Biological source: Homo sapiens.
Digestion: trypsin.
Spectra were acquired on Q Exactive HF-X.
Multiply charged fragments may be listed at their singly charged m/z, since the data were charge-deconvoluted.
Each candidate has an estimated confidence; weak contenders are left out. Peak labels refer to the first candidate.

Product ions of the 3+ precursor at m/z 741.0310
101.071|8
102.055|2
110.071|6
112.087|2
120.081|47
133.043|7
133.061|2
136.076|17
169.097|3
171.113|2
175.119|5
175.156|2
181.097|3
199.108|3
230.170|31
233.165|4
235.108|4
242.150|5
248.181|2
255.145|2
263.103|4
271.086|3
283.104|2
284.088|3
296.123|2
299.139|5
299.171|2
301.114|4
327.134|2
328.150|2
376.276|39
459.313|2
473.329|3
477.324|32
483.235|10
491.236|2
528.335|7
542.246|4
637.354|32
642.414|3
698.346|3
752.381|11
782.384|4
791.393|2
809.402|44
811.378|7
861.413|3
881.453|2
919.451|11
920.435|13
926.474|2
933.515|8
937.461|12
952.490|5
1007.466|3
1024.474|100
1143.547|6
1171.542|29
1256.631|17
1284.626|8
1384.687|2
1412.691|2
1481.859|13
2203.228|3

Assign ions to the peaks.
101.071 immonium Q
102.055 immonium E
112.087 immonium R-NH3
120.081 immonium F
133.043 immonium C(cam)
136.076 immonium Y
171.113 int. PT-CO
181.097 int. PT-H2O
199.108 int. PT
230.170 cleaved tag
235.108 int. DF-CO
242.150 int. LQ
263.103 int. DF
299.139 a2
299.171 int. LQG
301.114 int. QGD
327.134 b2
328.150 int. PTE
376.276 y1
459.313 y2-H2O
477.324 y2
483.235 b3
542.246 int. PTEVD
637.354 y3
752.381 y4
791.393 y5-H2O
809.402 y5
861.413 y13-NH3^2
919.451 y6-H2O
920.435 y6-NH3
937.461 y6
1024.474 b8
1143.547 a9
1171.542 b9
1256.631 a10
1284.626 b10
1384.687 a11
1412.691 b11

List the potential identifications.
1) YYRPTEVDFLQGDC[+57.0215]TK[+229.1629] [0.99]

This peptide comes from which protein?
GDP-mannose 4,6 dehydratase (GMDS, O60547), residues 323 to 338.

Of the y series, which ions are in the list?
y1, y2, y3, y4, y5 and y6.